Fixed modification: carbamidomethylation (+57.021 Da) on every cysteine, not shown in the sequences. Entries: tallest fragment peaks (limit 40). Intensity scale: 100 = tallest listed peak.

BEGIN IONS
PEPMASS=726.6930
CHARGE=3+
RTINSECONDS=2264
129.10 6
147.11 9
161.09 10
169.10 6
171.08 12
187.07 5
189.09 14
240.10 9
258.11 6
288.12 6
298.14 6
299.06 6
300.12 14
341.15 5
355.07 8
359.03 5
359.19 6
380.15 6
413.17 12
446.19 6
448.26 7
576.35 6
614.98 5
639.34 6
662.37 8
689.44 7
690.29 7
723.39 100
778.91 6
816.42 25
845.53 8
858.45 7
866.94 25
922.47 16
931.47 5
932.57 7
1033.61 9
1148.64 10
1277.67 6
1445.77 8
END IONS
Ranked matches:
#1 TSEQTGEPAEDTSGVIKMAVK - almost certain, 99%
PTMs: none; Theoretical neutral mass: 2177.0522 Da; Precursor error: +2.3 ppm; Explained intensity: 84%; Bonds covered: 13 of 20; From protein: tRNA-dihydrouridine(20) synthase [NAD(P)+]-like (DUS2, Q9NX74); Protein positions: 338-358; Order not fixed by the main ion series: T1-S2, E3-Q4, G6-E7, P8-A9, G14-V15, M18-V20
Peaks accounted for: 723.39 -> y14++, 816.42 -> y16++, 866.94 -> y17++, 922.47 -> y18-NH3++, 189.09 -> b2+, 300.12 -> b3-H2O+, 171.08 -> b2-H2O+, 413.17 -> internal PAED, 161.09 -> a2+, 1148.64 -> y11+, 1033.61 -> y10+, 240.10 -> internal EQ-H2O, 147.11 -> y1+, 845.53 -> y8+, 1445.77 -> y14+, 932.57 -> y9+, 448.26 -> y4+, 689.44 -> y6+, 576.35 -> y5+, 298.14 -> internal EPA, 169.10 -> internal PA, 288.12 -> internal TGE, 778.91 -> y15-H2O++, 446.19 -> b4+, 129.10 -> y1-H2O+, 1277.67 -> y12+, 639.34 -> y12++, 258.11 -> internal EQ, 187.07 -> internal GE

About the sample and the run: Organism: Homo sapiens. Peptides were generated by digestion with trypsin. The peptide ions were fragmented by HCD.